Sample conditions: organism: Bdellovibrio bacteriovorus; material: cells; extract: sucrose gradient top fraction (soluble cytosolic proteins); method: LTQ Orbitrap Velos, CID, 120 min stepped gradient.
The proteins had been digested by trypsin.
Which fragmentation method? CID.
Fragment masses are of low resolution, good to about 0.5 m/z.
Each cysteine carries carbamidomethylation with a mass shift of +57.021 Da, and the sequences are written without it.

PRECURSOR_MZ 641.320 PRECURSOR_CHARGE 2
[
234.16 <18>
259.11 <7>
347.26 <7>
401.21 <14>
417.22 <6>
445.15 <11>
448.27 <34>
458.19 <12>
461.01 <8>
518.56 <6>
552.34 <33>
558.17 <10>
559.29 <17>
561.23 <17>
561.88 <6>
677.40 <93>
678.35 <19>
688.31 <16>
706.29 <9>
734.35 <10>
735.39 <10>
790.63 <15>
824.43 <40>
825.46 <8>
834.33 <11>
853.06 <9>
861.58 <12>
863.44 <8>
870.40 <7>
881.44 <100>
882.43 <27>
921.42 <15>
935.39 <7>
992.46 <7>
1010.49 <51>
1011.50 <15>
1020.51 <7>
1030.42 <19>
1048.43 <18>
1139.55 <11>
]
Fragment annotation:
234.16	y2 +SK
347.26	y3 +I
448.27	y4 +T
677.40	y6 +TQ
824.43	y7 +F
881.44	y8 +G
1010.49	y9 +E
1139.55	y10 +E
401.21	b4
458.19	b5 +G
706.29	b7 +FT
834.33	b8 +Q
935.39	b9 +T
1048.43	b10 +I
559.29	y5-NH3
863.44	y8-H2O
992.46	y9-H2O
561.23	y10-H2O^2
688.31	b7-H2O
1030.42	b10-H2O
1020.51	a10
678.35	y6 isotope
825.46	y7 isotope
882.43	y8 isotope
1011.50	y9 isotope
Likeliest peptide: AAEEGFTQTISK [99%]
Modified residues: none
Formula: C55H88N14O21
Bonds covered: 9 of 11
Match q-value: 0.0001
Measured neutral mass: 1280.625 Da
Stretches of unproven order: S11-K12